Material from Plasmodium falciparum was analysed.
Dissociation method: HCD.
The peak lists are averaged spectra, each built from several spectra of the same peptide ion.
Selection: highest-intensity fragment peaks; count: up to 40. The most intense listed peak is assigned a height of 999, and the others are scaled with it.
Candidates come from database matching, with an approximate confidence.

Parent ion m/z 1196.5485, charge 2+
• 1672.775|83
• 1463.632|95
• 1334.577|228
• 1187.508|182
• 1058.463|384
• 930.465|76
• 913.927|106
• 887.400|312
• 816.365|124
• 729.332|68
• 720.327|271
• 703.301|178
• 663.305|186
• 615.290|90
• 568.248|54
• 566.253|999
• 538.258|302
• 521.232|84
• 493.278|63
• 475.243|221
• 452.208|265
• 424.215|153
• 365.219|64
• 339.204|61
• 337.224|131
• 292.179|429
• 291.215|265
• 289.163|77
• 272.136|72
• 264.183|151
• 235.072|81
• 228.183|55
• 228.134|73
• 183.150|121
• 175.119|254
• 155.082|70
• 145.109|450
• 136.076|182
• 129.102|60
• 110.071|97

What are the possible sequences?
(itraq4)-FC(cam)NPGPIQFEGNASNYYNR
Match probability: 0.99

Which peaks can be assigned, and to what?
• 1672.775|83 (y14)
• 1463.632|95 (none)
• 1334.577|228 (y11)
• 1187.508|182 (y10)
• 1058.463|384 (y9)
• 930.465|76 (b7)
• 913.927|106 (y16^2)
• 887.400|312 (y7)
• 816.365|124 (y6)
• 729.332|68 (y5)
• 720.327|271 (b5)
• 703.301|178 (b5-17)
• 663.305|186 (b4)
• 615.290|90 (y4)
• 568.248|54 (none)
• 566.253|999 (b3)
• 538.258|302 (a3)
• 521.232|84 (none)
• 493.278|63 (int(PGPIQ))
• 475.243|221 (none)
• 452.208|265 (b2)
• 424.215|153 (a2)
• 365.219|64 (int(PGPI))
• 339.204|61 (int(PIQ))
• 337.224|131 (none)
• 292.179|429 (b1)
• 291.215|265 (none)
• 289.163|77 (y2)
• 272.136|72 (y2-17)
• 264.183|151 (a1)
• 235.072|81 (none)
• 228.183|55 (none)
• 228.134|73 (none)
• 183.150|121 (none)
• 175.119|254 (y1)
• 155.082|70 (int(PG))
• 145.109|450 (intact tag)
• 136.076|182 (imm. Y)
• 129.102|60 (none)
• 110.071|97 (none)

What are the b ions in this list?
b1, b2, b3, b4, b5 and b7.

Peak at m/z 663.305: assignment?
The peak at m/z 663.305 is b4: the first 4 residues (FCNP), charge 1+.